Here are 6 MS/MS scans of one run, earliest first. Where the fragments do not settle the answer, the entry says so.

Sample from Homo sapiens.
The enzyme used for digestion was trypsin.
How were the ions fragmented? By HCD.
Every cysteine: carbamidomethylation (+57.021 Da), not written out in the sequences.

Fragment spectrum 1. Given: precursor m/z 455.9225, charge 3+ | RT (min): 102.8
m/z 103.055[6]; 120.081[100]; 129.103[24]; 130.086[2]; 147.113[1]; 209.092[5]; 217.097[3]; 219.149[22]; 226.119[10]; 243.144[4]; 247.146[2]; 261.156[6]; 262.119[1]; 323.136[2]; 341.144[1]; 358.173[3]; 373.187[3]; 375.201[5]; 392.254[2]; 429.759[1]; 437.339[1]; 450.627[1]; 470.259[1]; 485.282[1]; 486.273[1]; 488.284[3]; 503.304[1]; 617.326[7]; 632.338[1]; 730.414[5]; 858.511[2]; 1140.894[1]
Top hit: FVFNKIEINNK, probability 99%
Cleavages seen: 8 of 10
Taxon: Homo sapiens
Precursor neutral mass: 1364.746 Da
What each peak is:
* 120.081 = F immonium
* 129.103 = y1-H2O
* 130.086 = y1-NH3
* 147.113 = y1
* 219.149 = a2
* 247.146 = b2
* 261.156 = y2
* 262.119 = FN internal
* 358.173 = y3-NH3
* 375.201 = y3
* 429.759 = y7++
* 488.284 = y4
* 503.304 = FNKI internal
* 617.326 = y5
* 730.414 = y6
* 858.511 = y7

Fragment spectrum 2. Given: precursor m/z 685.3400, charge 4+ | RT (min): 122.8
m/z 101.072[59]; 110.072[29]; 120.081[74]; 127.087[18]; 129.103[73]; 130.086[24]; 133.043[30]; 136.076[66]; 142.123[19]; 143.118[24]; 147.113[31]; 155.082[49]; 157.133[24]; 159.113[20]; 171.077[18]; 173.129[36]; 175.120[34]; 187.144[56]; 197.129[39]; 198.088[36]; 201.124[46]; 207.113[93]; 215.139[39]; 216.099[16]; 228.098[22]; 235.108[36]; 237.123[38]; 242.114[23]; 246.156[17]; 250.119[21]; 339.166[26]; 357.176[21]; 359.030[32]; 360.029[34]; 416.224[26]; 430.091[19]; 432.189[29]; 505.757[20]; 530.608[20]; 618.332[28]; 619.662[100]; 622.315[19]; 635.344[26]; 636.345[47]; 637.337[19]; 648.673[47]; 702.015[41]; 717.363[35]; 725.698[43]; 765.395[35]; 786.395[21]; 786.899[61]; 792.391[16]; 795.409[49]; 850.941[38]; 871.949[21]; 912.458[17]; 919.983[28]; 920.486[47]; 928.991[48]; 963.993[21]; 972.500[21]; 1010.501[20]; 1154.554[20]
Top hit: SFQSLACSPGLPAADRLSYSGRPGSR with an M+1 precursor, probability 80%; alternatively SFQ[Deamidated]SLACSPGLPAADRLSYSGRPGSR, probability 5%
Either deamidation, or the instrument picked a heavier isotope.
Taxon: Homo sapiens
Precursor neutral mass: 2737.331 Da (M+1 peak)
What each peak is, assuming the first:
* 101.072 = Q immonium
* 120.081 = F immonium
* 127.087 = PG-CO internal
* 133.043 = C(cam) immonium
* 136.076 = Y immonium
* 155.082 = PG internal
* 173.129 = SL-CO internal
* 175.120 = y1
* 198.088 = QS-H2O internal
* 201.124 = SL internal
* 207.113 = a2
* 216.099 = QS internal
* 235.108 = b2
* 242.114 = SPG internal
* 416.224 = y4
* 432.189 = b4-H2O
* 530.608 = y15+++
* 618.332 = y11++
* 619.662 = y18+++
* 648.673 = y19+++
* 702.015 = y20+++
* 725.698 = y21+++
* 786.395 = y15-H2O++
* 786.899 = y15-NH3++
* 792.391 = y23+++
* 795.409 = y15++
* 871.949 = y17-NH3++
* 919.983 = y18-H2O++
* 920.486 = y18-NH3++
* 928.991 = y18++
* 963.993 = y19-NH3++
* 972.500 = y19++

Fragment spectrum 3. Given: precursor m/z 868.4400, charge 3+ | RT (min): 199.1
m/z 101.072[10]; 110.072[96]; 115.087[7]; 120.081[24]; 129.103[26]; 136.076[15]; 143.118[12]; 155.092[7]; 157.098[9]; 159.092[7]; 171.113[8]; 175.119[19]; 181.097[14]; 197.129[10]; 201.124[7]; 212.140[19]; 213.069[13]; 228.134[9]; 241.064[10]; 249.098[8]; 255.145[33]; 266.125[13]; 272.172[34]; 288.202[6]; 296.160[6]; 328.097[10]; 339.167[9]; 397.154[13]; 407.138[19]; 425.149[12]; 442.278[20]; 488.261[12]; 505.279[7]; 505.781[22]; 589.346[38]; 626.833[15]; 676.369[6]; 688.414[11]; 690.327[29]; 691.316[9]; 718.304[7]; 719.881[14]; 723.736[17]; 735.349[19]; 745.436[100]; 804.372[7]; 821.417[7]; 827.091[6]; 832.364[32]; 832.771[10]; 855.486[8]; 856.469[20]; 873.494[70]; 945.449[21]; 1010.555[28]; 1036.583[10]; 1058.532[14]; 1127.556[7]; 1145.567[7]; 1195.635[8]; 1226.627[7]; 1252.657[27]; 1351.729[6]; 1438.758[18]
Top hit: [Acetyl]-CPSPPMINLISVGGQHQGVFGLPR, probability 90%
Cleavages seen: 12 of 23
Taxon: Homo sapiens
Precursor neutral mass: 2602.298 Da
What each peak is:
* 101.072 = Q immonium
* 110.072 = H immonium
* 120.081 = F immonium
* 129.103 = VG-CO internal
* 143.118 = GL-CO internal
* 157.098 = VG internal
* 171.113 = GL internal
* 175.119 = y1
* 201.124 = IS internal
* 228.134 = IN internal
* 255.145 = y2-NH3
* 266.125 = QH internal
* 272.172 = y2
* 442.278 = y4
* 505.781 = y9++
* 589.346 = y5
* 626.833 = y12++
* 676.369 = y13++
* 688.414 = y6
* 719.881 = y14++
* 745.436 = y7
* 856.469 = y8-NH3
* 873.494 = y8
* 1010.555 = y9
* 1195.635 = y11
* 1252.657 = y12
* 1351.729 = y13
* 1438.758 = y14

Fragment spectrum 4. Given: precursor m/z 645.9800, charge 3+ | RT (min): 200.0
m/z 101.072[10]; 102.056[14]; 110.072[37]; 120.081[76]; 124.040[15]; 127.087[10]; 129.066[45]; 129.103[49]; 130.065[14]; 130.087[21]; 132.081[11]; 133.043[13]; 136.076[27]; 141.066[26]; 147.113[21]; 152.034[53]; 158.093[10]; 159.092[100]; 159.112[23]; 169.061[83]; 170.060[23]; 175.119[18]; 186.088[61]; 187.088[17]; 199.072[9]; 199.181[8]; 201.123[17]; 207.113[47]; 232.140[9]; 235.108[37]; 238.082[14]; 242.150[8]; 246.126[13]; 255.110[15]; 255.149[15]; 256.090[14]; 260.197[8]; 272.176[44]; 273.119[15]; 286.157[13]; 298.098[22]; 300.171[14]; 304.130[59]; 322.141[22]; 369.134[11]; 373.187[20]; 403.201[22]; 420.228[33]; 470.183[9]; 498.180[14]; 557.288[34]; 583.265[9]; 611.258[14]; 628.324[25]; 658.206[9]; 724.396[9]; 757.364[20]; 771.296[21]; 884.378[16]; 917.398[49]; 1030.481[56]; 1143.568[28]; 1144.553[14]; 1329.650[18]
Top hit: GQSFSVWILCEAHCLK with an M+1 precursor, probability 90%
Cleavages seen: 12 of 15
Precursor neutral mass: 1934.918 Da (M+1 peak)
What each peak is:
* 101.072 = Q immonium
* 102.056 = E immonium
* 110.072 = H immonium
* 120.081 = F immonium
* 129.103 = y1-H2O
* 130.087 = y1-NH3
* 133.043 = C(cam) immonium
* 147.113 = y1
* 158.093 = a2
* 159.092 = W immonium
* 169.061 = b2-NH3
* 186.088 = b2
* 207.113 = SF-CO internal
* 235.108 = SF internal
* 255.110 = b3-H2O
* 256.090 = b3-NH3
* 260.197 = y2
* 272.176 = WI-CO internal
* 273.119 = b3
* 286.157 = VW internal
* 298.098 = HC internal
* 300.171 = WI internal
* 304.130 = SFS-H2O internal
* 322.141 = SFS internal
* 369.134 = AHC internal
* 373.187 = SVW internal
* 403.201 = y3-NH3
* 420.228 = y3
* 498.180 = CEAH internal
* 557.288 = y4
* 628.324 = y5
* 757.364 = y6
* 917.398 = y7
* 1030.481 = y8
* 1143.568 = y9
* 1329.650 = y10

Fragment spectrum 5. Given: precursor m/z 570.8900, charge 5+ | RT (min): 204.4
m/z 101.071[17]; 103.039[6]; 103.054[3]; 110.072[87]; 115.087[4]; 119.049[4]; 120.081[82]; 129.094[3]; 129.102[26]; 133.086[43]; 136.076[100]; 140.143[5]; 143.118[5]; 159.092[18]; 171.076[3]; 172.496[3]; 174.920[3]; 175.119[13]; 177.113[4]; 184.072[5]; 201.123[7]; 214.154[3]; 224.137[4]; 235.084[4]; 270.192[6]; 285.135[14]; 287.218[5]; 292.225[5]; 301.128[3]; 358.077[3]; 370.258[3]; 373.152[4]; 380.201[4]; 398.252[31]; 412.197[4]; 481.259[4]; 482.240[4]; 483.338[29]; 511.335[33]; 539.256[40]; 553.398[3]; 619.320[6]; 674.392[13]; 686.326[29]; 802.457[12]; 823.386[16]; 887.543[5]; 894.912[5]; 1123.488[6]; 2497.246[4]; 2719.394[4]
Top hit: RLQLYQLFHYLNHWNHFGSGYR with an M+1 precursor, probability 80%; alternatively RLQLYQLFHYLNHWN[Deamidated]HFGSGYR, probability 5%; alternatively RLQLYQLFHYLN[Deamidated]HWNHFGSGYR, probability 5%
Taxon: Homo sapiens
Precursor neutral mass: 2849.414 Da (M+1 peak)
What each peak is, assuming the first:
* 101.071 = Q immonium
* 110.072 = H immonium
* 120.081 = F immonium
* 136.076 = Y immonium
* 159.092 = W immonium
* 175.119 = y1
* 270.192 = b2
* 285.135 = FH internal
* 301.128 = HY internal
* 370.258 = a3
* 398.252 = b3
* 412.197 = y7++
* 482.240 = y4
* 483.338 = a4
* 511.335 = b4
* 539.256 = y5
* 674.392 = b5
* 686.326 = y6
* 802.457 = b6
* 823.386 = y7

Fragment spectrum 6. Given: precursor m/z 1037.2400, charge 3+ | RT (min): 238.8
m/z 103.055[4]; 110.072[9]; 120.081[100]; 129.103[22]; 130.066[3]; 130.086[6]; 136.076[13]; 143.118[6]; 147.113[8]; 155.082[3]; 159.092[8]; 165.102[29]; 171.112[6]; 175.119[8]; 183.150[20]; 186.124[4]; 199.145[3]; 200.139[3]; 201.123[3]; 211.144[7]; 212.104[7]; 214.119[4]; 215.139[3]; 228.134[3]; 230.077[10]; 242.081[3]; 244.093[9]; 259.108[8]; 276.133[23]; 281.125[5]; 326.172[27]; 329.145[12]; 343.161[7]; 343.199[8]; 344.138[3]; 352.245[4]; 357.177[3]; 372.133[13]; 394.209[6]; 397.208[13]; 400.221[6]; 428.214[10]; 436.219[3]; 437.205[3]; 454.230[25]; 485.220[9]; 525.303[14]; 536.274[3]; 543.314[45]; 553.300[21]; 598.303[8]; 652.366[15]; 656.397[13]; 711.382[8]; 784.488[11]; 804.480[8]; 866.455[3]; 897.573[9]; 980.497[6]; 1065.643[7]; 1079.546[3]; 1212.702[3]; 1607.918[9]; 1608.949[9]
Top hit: FQPLDQVVVDN[Deamidated]VFPNCILLLKLPGLEK, probability 40%; alternatively FQPLDQ[Deamidated]VVVDNVFPNCILLLKLPGLEK, probability 25%; alternatively FQPLDQVVVDNVFPN[Deamidated]CILLLKLPGLEK, probability 15%; alternatively FQPLDQVVVDNVFPNCILLLKLPGLEK with an M+1 precursor, probability 10%
Taxon: Homo sapiens
Precursor neutral mass: 3108.698 Da
What each peak is, assuming the first:
* 120.081 = F immonium
* 129.103 = y1-H2O
* 130.066 = y2-NH3++
* 130.086 = y1-NH3
* 147.113 = y1
* 259.108 = b2-NH3
* 276.133 = b2
* 326.172 = PLD internal
* 343.161 = DQV internal
* 357.177 = LDQ internal
* 372.133 = PNC internal
* 397.208 = PGLE internal
* 454.230 = QPLD internal
* 485.220 = PNCI internal
* 525.303 = y5-H2O
* 543.314 = y5
* 553.300 = PLDQV internal
* 598.303 = PNCIL internal
* 652.366 = PLDQVV internal
* 656.397 = y6
* 711.382 = PNCILL internal
* 784.488 = y7
* 804.480 = y14++
* 897.573 = y8